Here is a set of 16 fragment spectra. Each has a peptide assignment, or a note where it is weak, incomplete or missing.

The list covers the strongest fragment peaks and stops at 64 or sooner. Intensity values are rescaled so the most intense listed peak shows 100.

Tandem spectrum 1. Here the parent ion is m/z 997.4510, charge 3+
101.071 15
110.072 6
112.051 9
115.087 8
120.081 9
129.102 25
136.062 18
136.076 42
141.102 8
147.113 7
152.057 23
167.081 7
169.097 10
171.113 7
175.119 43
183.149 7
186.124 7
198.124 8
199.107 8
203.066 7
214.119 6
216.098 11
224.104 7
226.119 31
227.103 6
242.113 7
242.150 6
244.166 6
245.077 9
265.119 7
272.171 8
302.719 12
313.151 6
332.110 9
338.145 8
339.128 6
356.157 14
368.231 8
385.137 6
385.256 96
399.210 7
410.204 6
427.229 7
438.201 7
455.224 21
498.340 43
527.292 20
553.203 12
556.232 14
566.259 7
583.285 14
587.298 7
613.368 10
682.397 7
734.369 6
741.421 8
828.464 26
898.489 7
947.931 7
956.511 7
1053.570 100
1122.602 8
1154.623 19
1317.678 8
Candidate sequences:
  S[Phospho]ATNVQSSLQASDESSYTPQSQDIPLR with an M+1 precursor (55%)
  SAT[Phospho]NVQSSLQASDESSYTPQSQDIPLR with an M+1 precursor (40%)
Same sequence; the site is what is uncertain.
Protein match: S-adenosylmethionine-dependent methyltransferase-like protein (NCU00486, Q7RWU1) | Residues: 446-472
Identified fragments, assuming the first: Imm-Q 101.071 | Imm-Y 136.076 | TP-CO internal 171.113 | y1 175.119 | NV-CO internal 186.124 | PQ-CO internal 198.124 | TP internal 199.107 | SD internal 203.066 | NV internal 214.119 | TN internal 216.098 | PQ internal 226.119 | b3-H3PO4 242.113 | LQ internal 242.150 | DE internal 245.077 | YT internal 265.119 | PQS internal 313.151 | SDE internal 332.110 | b4-H3PO4 356.157 | y3-NH3 368.231 | y3 385.256 | b5-H3PO4 455.224 | y4 498.340 | y9(2+) 527.292 | b5 553.203 | b6-H3PO4 583.285 | y5 613.368 | y6 741.421 | y7 828.464 | y8 956.511 | y9 1053.570 | y10 1154.623 | y11 1317.678

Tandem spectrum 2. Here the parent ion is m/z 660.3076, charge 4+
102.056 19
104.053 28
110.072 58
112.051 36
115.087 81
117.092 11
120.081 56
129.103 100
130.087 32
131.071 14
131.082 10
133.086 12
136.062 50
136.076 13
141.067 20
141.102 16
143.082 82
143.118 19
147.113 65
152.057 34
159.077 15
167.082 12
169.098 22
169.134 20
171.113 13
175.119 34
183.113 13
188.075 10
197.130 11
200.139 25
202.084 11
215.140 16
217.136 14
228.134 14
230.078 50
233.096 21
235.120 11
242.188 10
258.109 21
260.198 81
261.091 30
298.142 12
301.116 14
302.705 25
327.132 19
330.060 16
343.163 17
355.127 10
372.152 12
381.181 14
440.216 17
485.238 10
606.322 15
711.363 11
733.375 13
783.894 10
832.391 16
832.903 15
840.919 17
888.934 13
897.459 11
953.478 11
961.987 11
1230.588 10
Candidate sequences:
  AADNLMELNTPRTSGEHS[Phospho]KEDIK with an M+2 precursor (40%)
  AADNLMELNTPRTS[Phospho]GEHSKEDIK with an M+2 precursor (30%)
  AADNLMELNTPRT[Phospho]SGEHSKEDIK with an M+2 precursor (15%)
  AADNLMELNT[Phospho]PRTSGEHSKEDIK with an M+2 precursor (10%)
Same sequence; the site is what is uncertain.
Protein match: Glucan synthesis regulatory protein (cot-2, P38678) | Residues: 462-484
Identified fragments, assuming the first: Imm-E 102.056 | Imm-M 104.053 | Imm-H 110.072 | a2 115.087 | y1-H2O 129.103 | y1-NH3 130.087 | b2 143.082 | y1 147.113 | y2-H2O 242.188 | b3 258.109 | y2 260.198 | ADN internal 301.116 | DNL internal 343.163 | b4-NH3 355.127 | b4 372.152 | b5 485.238 | y13-H3PO4(2+) 733.375 | y14-H3PO4(2+) 783.894 | y15-H3PO4(2+) 840.919 | y16-H3PO4(2+) 897.459 | y17-H3PO4(2+) 961.987

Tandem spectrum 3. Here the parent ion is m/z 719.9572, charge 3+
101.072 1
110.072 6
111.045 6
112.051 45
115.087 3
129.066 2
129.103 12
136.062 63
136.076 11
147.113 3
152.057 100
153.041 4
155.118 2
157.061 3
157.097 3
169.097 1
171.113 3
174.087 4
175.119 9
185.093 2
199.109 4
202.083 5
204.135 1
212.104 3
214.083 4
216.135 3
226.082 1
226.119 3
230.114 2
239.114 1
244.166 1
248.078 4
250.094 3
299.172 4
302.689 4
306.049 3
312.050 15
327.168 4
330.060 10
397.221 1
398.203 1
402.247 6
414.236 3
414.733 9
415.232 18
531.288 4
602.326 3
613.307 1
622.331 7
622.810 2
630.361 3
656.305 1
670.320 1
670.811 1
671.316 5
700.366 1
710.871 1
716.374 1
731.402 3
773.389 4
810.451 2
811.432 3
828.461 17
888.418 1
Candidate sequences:
  NSSS[Phospho]TGNSDY[Phospho]GVPTSKPNGK with an M+1 precursor (10%)
  NSS[Phospho]S[Phospho]TGNSDYGVPTSKPNGK with an M+1 precursor (10%)
  NSS[Phospho]STGNS[Phospho]DYGVPTSKPNGK with an M+1 precursor (10%)
  NSSS[Phospho]TGNS[Phospho]DYGVPTSKPNGK with an M+1 precursor (10%)
Same sequence; the site is what is uncertain.
Identified fragments, assuming the first: y1-H2O 129.103 | Imm-Y 136.076 | y1 147.113 | a2 174.087 | b2 202.083 | y2 204.135 | y4-H2O 397.221 | y4-NH3 398.203 | y8(2+) 414.733 | y4 415.232 | y6 630.361 | y7 731.402 | y8-H2O 810.451 | y8-NH3 811.432 | y8 828.461

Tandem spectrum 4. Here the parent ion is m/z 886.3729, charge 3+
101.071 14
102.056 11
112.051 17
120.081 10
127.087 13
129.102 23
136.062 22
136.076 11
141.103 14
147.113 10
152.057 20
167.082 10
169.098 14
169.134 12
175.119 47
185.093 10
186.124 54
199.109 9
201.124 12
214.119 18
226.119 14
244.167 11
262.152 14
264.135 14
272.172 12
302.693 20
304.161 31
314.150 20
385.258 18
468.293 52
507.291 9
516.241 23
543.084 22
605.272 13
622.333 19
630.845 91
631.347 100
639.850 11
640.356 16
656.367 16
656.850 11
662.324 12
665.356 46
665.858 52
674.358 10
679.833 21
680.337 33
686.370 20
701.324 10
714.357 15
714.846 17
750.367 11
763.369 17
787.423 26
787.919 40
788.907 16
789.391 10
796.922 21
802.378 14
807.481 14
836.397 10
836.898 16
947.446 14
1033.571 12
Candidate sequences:
  RVSEAIS[Phospho]EGGDAGDEDSVTGQPDER with an M+1 precursor (55%)
  RVSEAISEGGDAGDEDS[Phospho]VTGQPDER with an M+1 precursor (5%)
Same sequence; the site is what is uncertain.
Identified fragments, assuming the first: Imm-Q 101.071 | Imm-E 102.056 | b2-NH3(2+) 120.081 | y1 175.119 | y2 304.161 | y4 516.241 | b6 656.367 | y6 701.324 | y7 802.378

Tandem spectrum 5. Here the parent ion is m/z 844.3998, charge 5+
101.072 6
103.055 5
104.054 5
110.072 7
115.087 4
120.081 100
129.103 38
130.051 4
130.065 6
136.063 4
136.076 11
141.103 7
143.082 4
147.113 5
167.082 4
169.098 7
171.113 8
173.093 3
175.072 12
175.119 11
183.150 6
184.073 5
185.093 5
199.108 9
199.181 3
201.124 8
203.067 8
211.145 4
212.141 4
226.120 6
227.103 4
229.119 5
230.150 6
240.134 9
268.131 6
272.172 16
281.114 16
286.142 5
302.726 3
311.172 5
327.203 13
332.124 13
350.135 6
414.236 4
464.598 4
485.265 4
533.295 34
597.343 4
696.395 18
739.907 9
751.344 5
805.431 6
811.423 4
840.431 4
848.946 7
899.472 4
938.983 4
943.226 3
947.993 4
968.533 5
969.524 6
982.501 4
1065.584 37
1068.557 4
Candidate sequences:
  DSFASSRPNTSYNKGEQLTAS[Phospho]PTSMSPTKPPQQSQKPR with an M+2 precursor (35%)
  DSFASSRPNTSYN[Deamidated]KGEQLTAS[Phospho]PTSMSPTKPPQQSQKPR with an M+1 precursor (20%)
  DSFASSRPN[Deamidated]TSYNKGEQLTAS[Phospho]PTSMSPTKPPQQSQKPR with an M+1 precursor (15%)
  DSFASSRPNTSYNKGEQ[Deamidated]LTAS[Phospho]PTSMSPTKPPQQSQKPR with an M+1 precursor (5%)
A deamidated peptide is hard to tell from a heavier isotope of the unmodified one.
Identified fragments, assuming the first: Imm-Q 101.072 | Imm-M 104.054 | Imm-F 120.081 | Imm-Y 136.076 | SP-H2O internal 167.082 | PT-CO internal 171.113 | TA internal 173.093 | a2 175.072 | y1 175.119 | SP internal 185.093 | PT internal 199.108 | b2 203.067 | TK-H2O internal 212.141 | PQ internal 226.120 | TK internal 230.150 | PTS-H2O internal 268.131 | y2 272.172 | PTS internal 286.142 | PTK internal 327.203 | b3-H2O 332.124 | b3 350.135 | QLTA internal 414.236 | y12(3+) 464.598 | y9(2+) 533.295 | y10(2+) 597.343 | y12(2+) 696.395 | y13(2+) 739.907 | b7 751.344 | y14(2+) 805.431 | y15-NH3(2+) 840.431 | y15(2+) 848.946 | y16(2+) 899.472 | y17-H2O(2+) 938.983 | y17(2+) 947.993 | y8 968.533 | y18-H3PO4(2+) 982.501 | y9 1065.584 | y20-H3PO4(2+) 1068.557

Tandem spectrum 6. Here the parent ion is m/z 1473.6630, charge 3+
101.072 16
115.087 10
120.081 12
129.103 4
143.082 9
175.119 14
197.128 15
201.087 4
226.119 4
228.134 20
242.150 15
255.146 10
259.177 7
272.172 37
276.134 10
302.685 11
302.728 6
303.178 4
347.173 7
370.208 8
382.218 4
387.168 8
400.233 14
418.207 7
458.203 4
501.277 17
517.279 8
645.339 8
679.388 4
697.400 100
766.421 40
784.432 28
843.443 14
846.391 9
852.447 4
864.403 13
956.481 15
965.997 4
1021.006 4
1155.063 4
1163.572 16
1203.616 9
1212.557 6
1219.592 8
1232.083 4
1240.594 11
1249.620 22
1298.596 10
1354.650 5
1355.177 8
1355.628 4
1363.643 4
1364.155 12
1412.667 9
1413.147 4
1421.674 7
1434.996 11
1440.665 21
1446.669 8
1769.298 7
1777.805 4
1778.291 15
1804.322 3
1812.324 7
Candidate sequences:
  AAVQFGAFSLNEEDDIDGDREEPETRPQPPQDS[Phospho]PVTQPR with an M+1 precursor (85%)
  AAVQFGAFSLN[Deamidated]EEDDIDGDREEPETRPQPPQDS[Phospho]PVTQPR (15%)
A deamidated peptide is hard to tell from a heavier isotope of the unmodified one.
PTMs: phosphorylation on S33 | Explained intensity: 76% | Protein match: RNA polymerase II degradation factor 1 (NCU07282, Q7S985) | Residues: 443-481
Identified fragments, assuming the first: Imm-Q 101.072 | a2 115.087 | Imm-F 120.081 | b2 143.082 | y1 175.119 | PV internal 197.128 | PQ internal 226.119 | VQ internal 228.134 | b3 242.150 | y2-NH3 255.146 | y2 272.172 | QF internal 276.134 | b4 370.208 | y3-H2O 382.218 | y3 400.233 | GDRE internal 458.203 | y4 501.277 | b5 517.279 | b7 645.339 | y6-H2O 679.388 | y6 697.400 | y7-H3PO4 766.421 | y15-H3PO4(2+) 843.443 | y7-H2O 846.391 | y7 864.403 | y17-H3PO4(2+) 956.481 | y18-H3PO4(2+) 1021.006 | y20-H3PO4(2+) 1163.572 | y11-H3PO4 1203.616 | y20(2+) 1212.557 | y22-H3PO4(2+) 1249.620 | y22(2+) 1298.596 | y24-H3PO4(2+) 1363.643 | y24-H3PO4(2+) M+1 1364.155 | y24(2+) 1412.667 | precursor-H3PO4(3+) 1440.665 | b26(2+) 1446.669 | b32-NH3(2+) 1769.298 | b32(2+) 1777.805 | b33-H3PO4(2+) 1812.324

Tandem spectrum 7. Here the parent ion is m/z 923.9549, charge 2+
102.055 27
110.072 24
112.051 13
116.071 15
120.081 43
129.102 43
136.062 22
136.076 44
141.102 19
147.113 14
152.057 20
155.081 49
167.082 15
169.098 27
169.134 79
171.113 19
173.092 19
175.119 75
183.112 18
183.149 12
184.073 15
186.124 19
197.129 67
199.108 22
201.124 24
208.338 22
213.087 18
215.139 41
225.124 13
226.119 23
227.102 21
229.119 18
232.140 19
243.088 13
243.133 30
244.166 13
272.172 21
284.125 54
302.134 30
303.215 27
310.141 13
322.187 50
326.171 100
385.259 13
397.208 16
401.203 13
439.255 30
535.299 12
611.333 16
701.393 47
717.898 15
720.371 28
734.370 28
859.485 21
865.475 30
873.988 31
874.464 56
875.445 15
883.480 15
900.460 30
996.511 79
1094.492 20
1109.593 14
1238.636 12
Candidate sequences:
  ELAPVELPES[Phospho]PTAEKR with an M+1 precursor (90%)
PTMs: phosphorylation on S10 | Explained intensity: 37% | Protein match: Dopey domain-containing protein (NCU09219, Q7S3A1) | Residues: 1053-1068
Identified fragments: a1 102.055 | y1 175.119 | a2 215.139 | b2-H2O 225.124 | b2 243.133 | TAE-H2O internal 284.125 | TAE internal 302.134 | y2 303.215 | PVE internal 326.171 | APVE internal 397.208 | PVEL internal 439.255 | y6 701.393 | precursor-H3PO4(2+) 874.464 | y9-H3PO4 996.511 | y9 1094.492 | y10-H3PO4 1109.593 | y11-H3PO4 1238.636

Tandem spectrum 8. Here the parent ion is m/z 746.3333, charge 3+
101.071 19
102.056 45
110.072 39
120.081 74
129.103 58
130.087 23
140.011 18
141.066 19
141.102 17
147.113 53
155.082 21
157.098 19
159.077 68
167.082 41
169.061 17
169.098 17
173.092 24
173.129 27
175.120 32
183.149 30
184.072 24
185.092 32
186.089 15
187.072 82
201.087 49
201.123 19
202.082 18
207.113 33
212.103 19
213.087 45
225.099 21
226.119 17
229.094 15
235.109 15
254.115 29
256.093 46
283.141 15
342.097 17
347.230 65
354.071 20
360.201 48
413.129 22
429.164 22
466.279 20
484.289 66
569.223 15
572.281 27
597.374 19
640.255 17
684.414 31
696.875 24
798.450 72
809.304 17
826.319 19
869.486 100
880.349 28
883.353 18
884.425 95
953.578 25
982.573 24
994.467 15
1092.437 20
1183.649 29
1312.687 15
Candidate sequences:
  DAS[Phospho]PSEDAAEGGSLANSIHSLK with an M+1 precursor (90%)
PTMs: phosphorylation on S3 | Explained intensity: 64%
Identified fragments: Imm-E 102.056 | Imm-H 110.072 | y1-H2O 129.103 | y1-NH3 130.087 | y1 147.113 | PS-CO internal 157.098 | a2 159.077 | PS-H2O internal 167.082 | b2-H2O 169.061 | AE-CO internal 173.092 | SL-CO internal 173.129 | NS-H2O internal 184.072 | PS internal 185.092 | AN internal 186.089 | b2 187.072 | AE internal 201.087 | SL internal 201.123 | NS internal 202.082 | HS internal 225.099 | b3-H3PO4 256.093 | y3 347.230 | b3 354.071 | PSED internal 429.164 | y4-H2O 466.279 | y4 484.289 | b6-H3PO4 569.223 | y5 597.374 | y7 798.450 | b9-H3PO4 826.319 | y8 869.486 | y18-H2O(2+) 884.425 | y9 982.573 | y12 1183.649 | y13 1312.687

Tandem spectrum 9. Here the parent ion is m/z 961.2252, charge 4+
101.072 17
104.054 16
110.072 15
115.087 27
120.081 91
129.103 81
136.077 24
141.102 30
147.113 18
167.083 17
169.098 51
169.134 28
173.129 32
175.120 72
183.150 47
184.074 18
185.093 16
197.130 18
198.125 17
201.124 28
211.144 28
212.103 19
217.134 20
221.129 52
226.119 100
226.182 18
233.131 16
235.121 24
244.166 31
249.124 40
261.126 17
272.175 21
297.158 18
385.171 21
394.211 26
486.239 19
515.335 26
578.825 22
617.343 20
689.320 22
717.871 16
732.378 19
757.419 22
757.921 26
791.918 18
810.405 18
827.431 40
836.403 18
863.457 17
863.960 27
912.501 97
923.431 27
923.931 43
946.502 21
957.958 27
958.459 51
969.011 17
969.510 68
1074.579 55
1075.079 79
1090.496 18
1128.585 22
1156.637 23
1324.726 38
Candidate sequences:
  NS[Phospho]PDNRPQSFAELLNVPYPQPAPAPLTLDNSQLR with an M+2 precursor (55%)
Identified fragments: Imm-Q 101.072 | Imm-F 120.081 | Imm-Y 136.077 | y1 175.120 | b2-H3PO4 184.074 | y10(2+) 578.825 | y5 617.343 | y6 732.378 | y7-H2O 827.431 | b16-NH3(2+) 923.431 | b16-NH3(2+) M+1 923.931 | y8 946.502 | y10 1156.637 | y12 1324.726

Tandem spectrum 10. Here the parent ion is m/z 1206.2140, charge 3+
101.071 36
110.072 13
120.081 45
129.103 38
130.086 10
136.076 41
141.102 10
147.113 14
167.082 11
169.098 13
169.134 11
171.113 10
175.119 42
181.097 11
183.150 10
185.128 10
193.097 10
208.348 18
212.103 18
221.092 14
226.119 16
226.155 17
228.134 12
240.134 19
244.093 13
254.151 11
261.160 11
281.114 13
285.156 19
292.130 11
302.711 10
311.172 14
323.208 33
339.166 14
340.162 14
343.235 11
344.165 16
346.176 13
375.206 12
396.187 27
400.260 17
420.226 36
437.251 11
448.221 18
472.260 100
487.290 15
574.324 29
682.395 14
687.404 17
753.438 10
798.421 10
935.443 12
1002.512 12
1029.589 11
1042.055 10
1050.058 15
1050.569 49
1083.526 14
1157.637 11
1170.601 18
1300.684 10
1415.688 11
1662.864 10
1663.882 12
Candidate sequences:
  GGLGYQPNQYGM[Oxidation]S[Phospho]PQAPHGYASSPAGFGQSTLHR with an M+2 precursor (65%)
  GGLGYQPNQY[Phospho]GM[Oxidation]SPQAPHGYASSPAGFGQSTLHR with an M+2 precursor (20%)
Same sequence; the site is what is uncertain.
Protein match: RNA polymerase II degradation factor 1 (NCU07282, Q7S985) | Residues: 750-783
Identified fragments, assuming the first: Imm-Q 101.071 | Imm-H 110.072 | Imm-F 120.081 | Imm-Y 136.076 | y1 175.119 | PAG internal 226.119 | b3 228.134 | b4 285.156 | GYA internal 292.130 | QPN internal 340.162 | a5 420.226 | b5 448.221 | y7 798.421 | y9 1002.512 | y21(2+) 1083.526 | y11 1170.601

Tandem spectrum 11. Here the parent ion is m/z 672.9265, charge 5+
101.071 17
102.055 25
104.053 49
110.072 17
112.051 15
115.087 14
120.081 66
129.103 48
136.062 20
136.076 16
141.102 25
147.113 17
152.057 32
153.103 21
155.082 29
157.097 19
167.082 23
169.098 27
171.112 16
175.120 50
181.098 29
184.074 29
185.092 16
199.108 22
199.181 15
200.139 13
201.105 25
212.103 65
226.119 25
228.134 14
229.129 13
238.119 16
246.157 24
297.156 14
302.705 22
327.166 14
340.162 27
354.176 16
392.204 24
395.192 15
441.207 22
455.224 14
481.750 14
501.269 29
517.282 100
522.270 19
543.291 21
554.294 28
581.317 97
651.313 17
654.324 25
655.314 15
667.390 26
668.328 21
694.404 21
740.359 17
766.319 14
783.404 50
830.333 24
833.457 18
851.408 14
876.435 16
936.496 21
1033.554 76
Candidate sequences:
  S[Phospho]GSLNINPNPAGPGAAPTMIASPMPGGQLPATHR with an M+1 precursor (50%)
  SGS[Phospho]LNINPNPAGPGAAPTMIASPMPGGQLPATHR with an M+1 precursor (40%)
Same sequence; the site is what is uncertain.
Protein match: Spindle poison sensitivity protein Scp3 (NCU05007, Q7RWD0) | Residues: 19-52
Identified fragments, assuming the first: Imm-Q 101.071 | Imm-M 104.053 | Imm-H 110.072 | y1 175.120 | GPG internal 212.103 | PAG internal 226.119 | PGAA internal 297.156 | b4-H3PO4 327.166 | NPAG internal 340.162 | b5-H3PO4 441.207 | y10(2+) 517.282 | b6-H3PO4 554.294 | y5 581.317 | b7-H3PO4 668.328 | y6 694.404 | b7 766.319 | y9 936.496 | y10 1033.554

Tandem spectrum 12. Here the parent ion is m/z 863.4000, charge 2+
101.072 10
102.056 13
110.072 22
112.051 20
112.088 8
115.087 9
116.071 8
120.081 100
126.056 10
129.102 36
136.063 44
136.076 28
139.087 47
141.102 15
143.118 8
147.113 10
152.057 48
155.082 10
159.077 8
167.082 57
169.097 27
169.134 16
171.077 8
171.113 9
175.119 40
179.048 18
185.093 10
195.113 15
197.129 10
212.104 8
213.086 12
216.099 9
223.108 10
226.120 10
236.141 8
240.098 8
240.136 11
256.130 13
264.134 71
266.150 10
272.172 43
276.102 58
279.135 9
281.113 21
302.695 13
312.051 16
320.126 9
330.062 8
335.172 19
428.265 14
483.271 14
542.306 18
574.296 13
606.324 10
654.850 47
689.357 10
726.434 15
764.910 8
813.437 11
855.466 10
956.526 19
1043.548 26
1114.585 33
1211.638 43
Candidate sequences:
  SYS[Phospho]PPASTEAINGPVR (80%)
  S[Phospho]YSPPASTEAINGPVR (20%)
Same sequence; the site is what is uncertain.
Protein match: Actin-like ATPase domain-containing protein (NCU01499, Q1K5L1) | Residues: 28-43
Identified fragments, assuming the first: Imm-E 102.056 | Imm-R-NH3 112.088 | Imm-Y 136.076 | y1 175.119 | a2 223.108 | PAS internal 256.130 | PPA internal 266.150 | b3-H3PO4 320.126 | y4 428.265 | y5 542.306 | y12(2+) 606.324 | y13(2+) 654.850 | y14-H3PO4(2+) 689.357 | y7 726.434 | y8 855.466 | y9 956.526 | y10 1043.548 | y11 1114.585 | y12 1211.638

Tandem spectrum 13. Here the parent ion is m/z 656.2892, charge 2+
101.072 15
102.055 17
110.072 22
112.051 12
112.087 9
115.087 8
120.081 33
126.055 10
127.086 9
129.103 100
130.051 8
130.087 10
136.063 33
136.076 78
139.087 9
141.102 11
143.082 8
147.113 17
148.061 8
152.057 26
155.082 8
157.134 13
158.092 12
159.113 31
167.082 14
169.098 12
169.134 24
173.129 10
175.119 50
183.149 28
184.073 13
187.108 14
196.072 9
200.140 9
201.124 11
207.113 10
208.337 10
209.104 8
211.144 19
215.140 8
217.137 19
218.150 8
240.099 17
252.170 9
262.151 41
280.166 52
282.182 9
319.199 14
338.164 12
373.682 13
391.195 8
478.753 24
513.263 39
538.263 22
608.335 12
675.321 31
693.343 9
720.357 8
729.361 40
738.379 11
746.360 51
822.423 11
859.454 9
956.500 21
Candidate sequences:
  TSS[Phospho]PLAHFESR (90%)
PTMs: phosphorylation on S3 | Explained intensity: 34% | Protein match: COPII coat assembly protein sec16 (sec16, Q9HEC9) | Residues: 848-858
Identified fragments: Imm-E 102.055 | Imm-H 110.072 | Imm-R-NH3 112.087 | Imm-F 120.081 | y1-NH3 158.092 | y1 175.119 | y2 262.151 | PLA internal 282.182 | y5(2+) 338.164 | y6(2+) 373.682 | y3 391.195 | y8(2+) 478.753 | y9-H3PO4(2+) 513.263 | y4 538.263 | y5 675.321 | y6 746.360 | y7 859.454 | y8 956.500

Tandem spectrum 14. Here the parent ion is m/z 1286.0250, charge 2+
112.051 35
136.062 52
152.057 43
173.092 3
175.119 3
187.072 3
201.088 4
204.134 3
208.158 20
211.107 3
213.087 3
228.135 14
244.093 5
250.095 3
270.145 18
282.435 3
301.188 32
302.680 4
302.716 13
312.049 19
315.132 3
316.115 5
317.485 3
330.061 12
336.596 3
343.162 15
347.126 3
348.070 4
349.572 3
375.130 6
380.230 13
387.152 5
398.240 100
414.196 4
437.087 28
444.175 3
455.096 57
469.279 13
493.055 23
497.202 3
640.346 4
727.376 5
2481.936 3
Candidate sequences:
  VQDAEATETVSDADDT[Phospho]DSGNAPPGK with an M+1 precursor (55%)
  VQDAEATETVS[Phospho]DADDTDSGNAPPGK with an M+1 precursor (20%)
  VQDAEATET[Phospho]VSDADDTDSGNAPPGK with an M+1 precursor (5%)
Same sequence; the site is what is uncertain.
Protein match: RNA polymerase II subunit A C-terminal domain phosphatase (NCU09300, V5IL65) | Residues: 596-620
Identified fragments, assuming the first: y2 204.134 | b2-NH3 211.107 | b2 228.135 | y3 301.188 | QDA internal 315.132 | DAE internal 316.115 | b3 343.162 | y4-H2O 380.230 | DAEA internal 387.152 | y4 398.240 | b4 414.196 | QDAE internal 444.175 | y5 469.279 | y7 640.346 | y8 727.376

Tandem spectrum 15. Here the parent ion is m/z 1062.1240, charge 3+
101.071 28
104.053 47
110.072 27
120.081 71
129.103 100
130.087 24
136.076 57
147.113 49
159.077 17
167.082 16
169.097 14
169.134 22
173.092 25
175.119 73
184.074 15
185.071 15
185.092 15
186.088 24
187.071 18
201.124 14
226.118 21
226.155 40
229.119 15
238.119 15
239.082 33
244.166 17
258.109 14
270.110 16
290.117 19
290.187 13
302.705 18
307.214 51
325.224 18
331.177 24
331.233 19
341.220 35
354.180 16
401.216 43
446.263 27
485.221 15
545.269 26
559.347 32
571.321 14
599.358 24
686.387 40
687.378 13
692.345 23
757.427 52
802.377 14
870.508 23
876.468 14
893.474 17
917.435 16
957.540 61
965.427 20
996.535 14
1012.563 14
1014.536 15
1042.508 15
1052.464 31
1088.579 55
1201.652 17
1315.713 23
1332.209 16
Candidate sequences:
  RALSGES[Phospho]MLDAVEGEDGEGFSGSEFGSPER with an M+2 precursor (40%)
  RALS[Phospho]GESMLDAVEGEDGEGFSGSEFGSPER with an M+2 precursor (20%)
Same sequence; the site is what is uncertain.
Identified fragments, assuming the first: Imm-M 104.053 | Imm-F 120.081 | y1 175.119 | y3 401.216 | y5 545.269 | y6 692.345 | y9 965.427 | b10-H3PO4 1042.508 | y10 1052.464

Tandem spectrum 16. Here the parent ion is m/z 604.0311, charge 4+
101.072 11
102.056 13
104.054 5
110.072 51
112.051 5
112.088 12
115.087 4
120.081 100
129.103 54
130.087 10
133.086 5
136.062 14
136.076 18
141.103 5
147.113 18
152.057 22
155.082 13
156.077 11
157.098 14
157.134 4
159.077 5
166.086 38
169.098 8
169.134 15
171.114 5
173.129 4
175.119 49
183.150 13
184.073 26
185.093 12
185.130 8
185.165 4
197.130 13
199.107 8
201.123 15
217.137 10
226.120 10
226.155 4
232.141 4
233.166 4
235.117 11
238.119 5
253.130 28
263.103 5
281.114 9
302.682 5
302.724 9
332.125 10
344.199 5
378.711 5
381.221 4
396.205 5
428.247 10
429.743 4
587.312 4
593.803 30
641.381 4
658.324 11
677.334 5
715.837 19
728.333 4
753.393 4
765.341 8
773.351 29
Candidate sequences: no confident match

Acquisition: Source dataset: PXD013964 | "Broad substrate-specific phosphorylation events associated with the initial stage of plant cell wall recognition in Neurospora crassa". Sampled organism(s): Neurospora crassa. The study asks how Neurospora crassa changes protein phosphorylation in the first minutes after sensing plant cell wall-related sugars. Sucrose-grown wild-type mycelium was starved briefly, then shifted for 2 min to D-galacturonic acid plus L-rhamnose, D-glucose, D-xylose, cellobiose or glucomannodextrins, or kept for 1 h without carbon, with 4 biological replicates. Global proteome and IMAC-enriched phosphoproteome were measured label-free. enzyme=trypsin. Measured on Q Exactive.